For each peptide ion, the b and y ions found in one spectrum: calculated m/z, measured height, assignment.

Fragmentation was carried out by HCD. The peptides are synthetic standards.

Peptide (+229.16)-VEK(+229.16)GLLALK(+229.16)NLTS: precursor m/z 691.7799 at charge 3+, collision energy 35
mz:207.098; rel_int:4; ann:y2
mz:329.239; rel_int:11; ann:b1
mz:408.273; rel_int:9; ann:b3^2
mz:436.784; rel_int:12; ann:b4^2
mz:458.281; rel_int:9; ann:b2
mz:493.326; rel_int:43; ann:b5^2
mz:549.868; rel_int:43; ann:b6^2
mz:585.387; rel_int:100; ann:b7^2
mz:641.929; rel_int:20; ann:b8^2
mz:791.482; rel_int:14; ann:y5
mz:808.529; rel_int:10; ann:y11^2
mz:820.558; rel_int:5; ann:b9^2
mz:872.561; rel_int:2; ann:b4
mz:873.050; rel_int:10; ann:y12^2
mz:877.579; rel_int:3; ann:b10^2
mz:904.567; rel_int:10; ann:y6
mz:975.604; rel_int:11; ann:y7
mz:985.645; rel_int:3; ann:b5
mz:1088.688; rel_int:6; ann:y8
mz:1098.729; rel_int:2; ann:b6
mz:1169.766; rel_int:3; ann:b7
mz:1258.793; rel_int:2; ann:y10
mz:1282.850; rel_int:2; ann:b8

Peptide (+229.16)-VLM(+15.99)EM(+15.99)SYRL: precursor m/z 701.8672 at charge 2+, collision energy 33
mz:132.102; rel_int:4; ann:y1
mz:288.203; rel_int:8; ann:y2
mz:329.239; rel_int:100; ann:b1
mz:442.323; rel_int:45; ann:b2
mz:451.266; rel_int:24; ann:y3
mz:538.298; rel_int:14; ann:y4
mz:589.358; rel_int:21; ann:b3
mz:685.334; rel_int:19; ann:y5
mz:718.401; rel_int:28; ann:b4
mz:814.376; rel_int:9; ann:y6
mz:865.436; rel_int:7; ann:b5
mz:952.468; rel_int:8; ann:b6
mz:961.412; rel_int:4; ann:y7
mz:1074.496; rel_int:11; ann:y8
mz:1115.531; rel_int:5; ann:b7

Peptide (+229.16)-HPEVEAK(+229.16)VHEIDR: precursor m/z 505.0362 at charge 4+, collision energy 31
mz:175.119; rel_int:46; ann:y1
mz:184.118; rel_int:6; ann:b1^2
mz:232.645; rel_int:2; ann:b2^2
mz:290.146; rel_int:2; ann:y2
mz:297.166; rel_int:45; ann:b3^2
mz:335.169; rel_int:17; ann:y5^2
mz:346.700; rel_int:16; ann:b4^2
mz:367.229; rel_int:98; ann:b1
mz:384.704; rel_int:5; ann:y6^2
mz:399.570; rel_int:15; ann:y8^3
mz:403.230; rel_int:12; ann:y3
mz:411.221; rel_int:13; ann:b5^2
mz:417.248; rel_int:33; ann:b7^3
mz:442.584; rel_int:8; ann:y9^3
mz:446.740; rel_int:3; ann:b6^2
mz:450.271; rel_int:11; ann:b8^3
mz:475.607; rel_int:21; ann:y10^3
mz:495.957; rel_int:5; ann:b9^3
mz:518.621; rel_int:3; ann:y11^3
mz:532.273; rel_int:28; ann:y4
mz:538.972; rel_int:16; ann:b10^3
mz:550.972; rel_int:100; ann:y12^3
mz:563.333; rel_int:22; ann:y7^2
mz:576.666; rel_int:2; ann:b11^3
mz:593.324; rel_int:28; ann:b3
mz:598.851; rel_int:30; ann:y8^2
mz:615.009; rel_int:22; ann:b12^3
mz:625.369; rel_int:16; ann:b7^2
mz:663.372; rel_int:60; ann:y9^2
mz:669.331; rel_int:27; ann:y5
mz:674.903; rel_int:24; ann:b8^2
mz:692.393; rel_int:5; ann:b4
mz:712.907; rel_int:58; ann:y10^2
mz:768.400; rel_int:14; ann:y6
mz:777.428; rel_int:17; ann:y11^2
mz:821.435; rel_int:6; ann:b5
mz:825.954; rel_int:17; ann:y12^2

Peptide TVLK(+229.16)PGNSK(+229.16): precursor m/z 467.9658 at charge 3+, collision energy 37
mz:201.123; rel_int:50; ann:b2
mz:314.207; rel_int:5; ann:b3
mz:366.216; rel_int:21; ann:y5^2
mz:376.276; rel_int:27; ann:y1
mz:463.308; rel_int:19; ann:y2
mz:544.845; rel_int:32; ann:y6^2
mz:577.351; rel_int:16; ann:y3
mz:601.387; rel_int:27; ann:y7^2
mz:634.372; rel_int:42; ann:y4
mz:671.465; rel_int:12; ann:b4
mz:731.425; rel_int:100; ann:y5

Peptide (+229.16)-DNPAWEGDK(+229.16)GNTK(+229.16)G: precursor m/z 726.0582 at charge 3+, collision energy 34
mz:345.197; rel_int:69; ann:b1
mz:433.297; rel_int:9; ann:y2
mz:459.240; rel_int:47; ann:b2
mz:531.837; rel_int:100; ann:y6^2
mz:534.345; rel_int:10; ann:y3
mz:589.351; rel_int:6; ann:y7^2
mz:617.861; rel_int:45; ann:y8^2
mz:627.330; rel_int:22; ann:b4
mz:682.383; rel_int:11; ann:y9^2
mz:705.409; rel_int:18; ann:y5
mz:736.383; rel_int:11; ann:b9^2
mz:775.422; rel_int:21; ann:y10^2
mz:810.941; rel_int:8; ann:y11^2
mz:813.409; rel_int:14; ann:b5
mz:859.467; rel_int:51; ann:y12^2
mz:916.489; rel_int:21; ann:y13^2
mz:942.452; rel_int:15; ann:b6
mz:1114.500; rel_int:22; ann:b8
mz:1234.716; rel_int:7; ann:y8

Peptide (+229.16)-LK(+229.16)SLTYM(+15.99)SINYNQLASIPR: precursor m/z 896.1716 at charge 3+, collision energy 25
mz:175.119; rel_int:7; ann:y1
mz:272.172; rel_int:74; ann:y2
mz:343.254; rel_int:7; ann:b1
mz:385.256; rel_int:16; ann:y3
mz:450.818; rel_int:20; ann:b4^2
mz:472.288; rel_int:25; ann:y4
mz:501.342; rel_int:18; ann:b5^2
mz:543.325; rel_int:25; ann:y5
mz:582.873; rel_int:36; ann:b6^2
mz:656.409; rel_int:60; ann:y6
mz:699.907; rel_int:47; ann:b8^2
mz:756.449; rel_int:100; ann:b9^2
mz:784.468; rel_int:8; ann:y7
mz:813.470; rel_int:64; ann:b10^2
mz:898.510; rel_int:35; ann:y8
mz:952.024; rel_int:19; ann:b12^2
mz:1016.053; rel_int:29; ann:b13^2
mz:1061.574; rel_int:36; ann:y9
mz:1072.595; rel_int:24; ann:b14^2
mz:1108.114; rel_int:32; ann:b15^2
mz:1151.630; rel_int:25; ann:b16^2
mz:1175.617; rel_int:80; ann:y10
mz:1208.172; rel_int:33; ann:b17^2
mz:1288.701; rel_int:13; ann:y11
mz:1375.733; rel_int:17; ann:y12

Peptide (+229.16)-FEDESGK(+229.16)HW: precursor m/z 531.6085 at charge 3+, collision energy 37
mz:205.097; rel_int:6; ann:y1
mz:342.156; rel_int:22; ann:y2
mz:350.211; rel_int:2; ann:y3^2
mz:377.239; rel_int:8; ann:b1
mz:378.721; rel_int:3; ann:y4^2
mz:422.237; rel_int:9; ann:y5^2
mz:486.759; rel_int:4; ann:y6^2
mz:506.281; rel_int:16; ann:b2
mz:544.272; rel_int:3; ann:y7^2
mz:608.793; rel_int:5; ann:y8^2
mz:621.308; rel_int:71; ann:b3
mz:626.335; rel_int:100; ann:b7^2
mz:694.864; rel_int:13; ann:b8^2
mz:699.414; rel_int:2; ann:y3
mz:750.351; rel_int:24; ann:b4
mz:756.435; rel_int:6; ann:y4
mz:837.383; rel_int:7; ann:b5
mz:843.467; rel_int:7; ann:y5
mz:894.404; rel_int:7; ann:b6
mz:972.510; rel_int:2; ann:y6
mz:1087.537; rel_int:2; ann:y7
mz:1216.580; rel_int:1; ann:y8

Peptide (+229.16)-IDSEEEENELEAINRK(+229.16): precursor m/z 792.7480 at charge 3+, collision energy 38
mz:323.714; rel_int:8; ann:y3^2
mz:343.254; rel_int:100; ann:b1
mz:376.276; rel_int:70; ann:y1
mz:415.774; rel_int:59; ann:y5^2
mz:458.281; rel_int:83; ann:b2
mz:480.295; rel_int:7; ann:y6^2
mz:532.377; rel_int:5; ann:y2
mz:536.837; rel_int:33; ann:y7^2
mz:545.313; rel_int:18; ann:b3
mz:601.359; rel_int:9; ann:y8^2
mz:658.380; rel_int:29; ann:y9^2
mz:674.356; rel_int:46; ann:b4
mz:722.901; rel_int:20; ann:y10^2
mz:759.504; rel_int:8; ann:y4
mz:787.423; rel_int:34; ann:y11^2
mz:803.398; rel_int:54; ann:b5
mz:830.541; rel_int:27; ann:y5
mz:851.944; rel_int:12; ann:y12^2
mz:932.441; rel_int:49; ann:b6
mz:959.584; rel_int:16; ann:y6
mz:959.981; rel_int:25; ann:y14^2
mz:1017.495; rel_int:19; ann:y15^2
mz:1061.484; rel_int:27; ann:b7
mz:1072.668; rel_int:12; ann:y7
mz:1175.526; rel_int:9; ann:b8
mz:1201.710; rel_int:9; ann:y8
mz:1304.569; rel_int:13; ann:b9

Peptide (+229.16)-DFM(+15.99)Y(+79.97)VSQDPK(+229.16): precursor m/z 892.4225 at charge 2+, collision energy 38
mz:345.197; rel_int:19; ann:b1
mz:376.276; rel_int:9; ann:y1
mz:473.328; rel_int:100; ann:y2
mz:492.266; rel_int:9; ann:b2
mz:588.355; rel_int:3; ann:y3
mz:639.301; rel_int:2; ann:b3
mz:716.414; rel_int:1; ann:y4
mz:803.446; rel_int:3; ann:y5
mz:882.331; rel_int:1; ann:b4
mz:902.514; rel_int:1; ann:y6
mz:1311.517; rel_int:2; ann:b8

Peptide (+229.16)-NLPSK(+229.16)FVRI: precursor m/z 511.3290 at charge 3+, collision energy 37
mz:132.102; rel_int:6; ann:y1
mz:288.203; rel_int:7; ann:y2
mz:344.213; rel_int:68; ann:b1
mz:387.271; rel_int:4; ann:y3
mz:446.303; rel_int:3; ann:y5^2
mz:457.297; rel_int:61; ann:b2
mz:489.819; rel_int:1; ann:y6^2
mz:499.824; rel_int:100; ann:b5^2
mz:534.340; rel_int:4; ann:y4
mz:538.345; rel_int:35; ann:y7^2
mz:573.358; rel_int:44; ann:b6^2
mz:594.887; rel_int:8; ann:y8^2
mz:622.892; rel_int:28; ann:b7^2
mz:641.382; rel_int:2; ann:b4
mz:1075.682; rel_int:5; ann:y7